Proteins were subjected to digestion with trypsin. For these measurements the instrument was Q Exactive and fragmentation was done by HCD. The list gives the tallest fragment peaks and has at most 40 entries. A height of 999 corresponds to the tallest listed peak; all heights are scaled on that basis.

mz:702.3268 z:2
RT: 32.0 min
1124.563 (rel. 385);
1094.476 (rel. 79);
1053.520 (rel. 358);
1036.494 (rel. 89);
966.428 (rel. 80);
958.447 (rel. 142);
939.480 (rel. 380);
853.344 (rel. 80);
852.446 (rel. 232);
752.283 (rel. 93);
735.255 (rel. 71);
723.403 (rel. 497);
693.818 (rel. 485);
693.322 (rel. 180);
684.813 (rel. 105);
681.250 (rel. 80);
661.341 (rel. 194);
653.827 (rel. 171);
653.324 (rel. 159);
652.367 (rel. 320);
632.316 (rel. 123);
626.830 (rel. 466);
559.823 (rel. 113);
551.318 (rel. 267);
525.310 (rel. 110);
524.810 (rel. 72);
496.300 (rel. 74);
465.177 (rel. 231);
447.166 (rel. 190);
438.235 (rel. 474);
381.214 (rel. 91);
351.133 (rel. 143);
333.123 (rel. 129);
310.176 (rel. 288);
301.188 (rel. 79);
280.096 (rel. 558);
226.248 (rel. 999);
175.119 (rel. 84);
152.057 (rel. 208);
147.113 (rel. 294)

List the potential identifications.
C[Trioxidation]KANSEATLGAYK
Estimated confidence: very likely, 90%
Alternatives: n/a

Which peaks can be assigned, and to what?
y1 (147.113), b2 (280.096), y2 (310.176), b3-H2O (333.123), b3 (351.133), y3 (381.214), y4 (438.235), b4-H2O (447.166), b4 (465.177), y5 (551.318), y12++ (626.830), y6 (652.367), b6 (681.250), parent-H2O++ (693.322), parent-NH3++ (693.818), y7 (723.403), b7-NH3 (735.255), b7 (752.283), y8 (852.446), y9 (939.480), b9 (966.428), y10-NH3 (1036.494), y10 (1053.520), b11 (1094.476), y11 (1124.563)

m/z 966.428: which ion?
Peak at m/z 966.428, assigned b9: the first 9 residues (CKANSEATL), charge 1+.

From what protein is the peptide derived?
Fructose-bisphosphate aldolase 6, cytosolic (FBA6, Q9SJQ9), residues 326 to 338.

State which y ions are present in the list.
y1, y2, y3, y4, y5, y6, y7, y8, y9, y10, y11 and y12.

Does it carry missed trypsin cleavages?
Missed cleavage count: 1; located after K2.